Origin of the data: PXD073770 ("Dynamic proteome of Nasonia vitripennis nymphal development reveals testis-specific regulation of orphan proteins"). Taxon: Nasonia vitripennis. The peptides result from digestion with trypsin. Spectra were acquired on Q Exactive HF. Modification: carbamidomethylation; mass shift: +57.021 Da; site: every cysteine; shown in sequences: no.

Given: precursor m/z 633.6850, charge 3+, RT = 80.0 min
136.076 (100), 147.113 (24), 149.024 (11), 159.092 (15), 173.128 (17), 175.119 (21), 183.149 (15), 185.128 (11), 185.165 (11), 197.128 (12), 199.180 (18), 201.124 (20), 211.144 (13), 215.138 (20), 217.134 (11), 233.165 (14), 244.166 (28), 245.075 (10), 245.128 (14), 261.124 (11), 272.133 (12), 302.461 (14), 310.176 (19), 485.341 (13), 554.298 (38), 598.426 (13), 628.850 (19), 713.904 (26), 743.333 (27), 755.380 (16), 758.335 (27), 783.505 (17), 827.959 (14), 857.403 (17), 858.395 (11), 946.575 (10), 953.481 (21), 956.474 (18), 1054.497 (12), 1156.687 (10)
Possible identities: {"YPYFTAPLYNAILKPK": 0.99}
PTMs: none; Elemental formula: C95H139N19O22; Calculated mass: 1898.0342 Da; Bonds covered: 8 of 15
Fragment assignments: 147.113 y1; 244.166 y2; 485.341 y4; 598.426 y5; 783.505 y7; 946.575 y8; 1156.687 y10; 261.124 b2; 743.333 b6; 953.481 b8; 136.076 immonium Y